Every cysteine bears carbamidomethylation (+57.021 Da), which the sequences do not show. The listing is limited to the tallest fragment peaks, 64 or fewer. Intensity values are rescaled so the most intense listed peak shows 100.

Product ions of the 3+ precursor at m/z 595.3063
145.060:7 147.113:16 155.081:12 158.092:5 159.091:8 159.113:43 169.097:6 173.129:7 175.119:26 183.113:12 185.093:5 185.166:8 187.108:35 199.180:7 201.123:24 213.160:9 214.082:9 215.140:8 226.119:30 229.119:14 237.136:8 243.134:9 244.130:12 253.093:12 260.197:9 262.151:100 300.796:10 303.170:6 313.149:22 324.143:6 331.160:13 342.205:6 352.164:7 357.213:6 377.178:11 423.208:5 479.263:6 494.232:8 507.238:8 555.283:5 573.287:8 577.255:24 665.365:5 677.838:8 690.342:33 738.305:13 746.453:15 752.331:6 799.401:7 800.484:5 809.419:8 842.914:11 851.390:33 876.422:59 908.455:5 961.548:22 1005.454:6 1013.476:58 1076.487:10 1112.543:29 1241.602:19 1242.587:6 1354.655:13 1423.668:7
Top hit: VSGSVLEVHWIAEDSR, confident
Monoisotopic mass: 1782.8901 Da
Error: +3.9 ppm
Taxon: Rattus norvegicus
Measured neutral mass: 1782.897 Da
Stretches of unproven order: A12-E13
Peak identities: {"y1": 175.12, "y2": 262.15, "y3": 377.18, "y5": 577.26, "y6": 690.34, "y7": 876.42, "y8": 1013.48, "y8++": 507.24, "y9": 1112.54, "y10": 1241.60, "y11": 1354.66, "y11++": 677.84, "y14++": 799.40, "y15++": 842.91, "b2": 187.11, "b3": 244.13, "b4": 331.16, "y1-NH3": 158.09, "b2-H2O": 169.10, "b3-H2O": 226.12, "b4-H2O": 313.15, "a2": 159.11, "SG internal": 145.06, "VL-CO internal": 185.17, "EV-CO internal": 201.12, "VL internal": 213.16, "LE-CO internal": 215.14, "EV internal": 229.12, "VH internal": 237.14, "LE internal": 243.13, "HW internal": 324.14, "VLE internal": 342.21, "GSVL internal": 357.21, "LEVH internal": 479.26, "immonium W": 159.09}

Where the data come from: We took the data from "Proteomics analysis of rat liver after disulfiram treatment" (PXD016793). Sample: Rattus norvegicus. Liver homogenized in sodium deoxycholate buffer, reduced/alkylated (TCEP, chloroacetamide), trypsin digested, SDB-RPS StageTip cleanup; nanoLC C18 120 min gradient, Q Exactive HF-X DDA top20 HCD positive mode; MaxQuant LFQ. Sample conditions: strain: Sprague-Dawley; material: liver; treatment: disulfiram; dose: 100 mg/kg body weight; medium: standard diet; time: 12 weeks. Proteolytic enzyme: trypsin. Ions fragmented via HCD.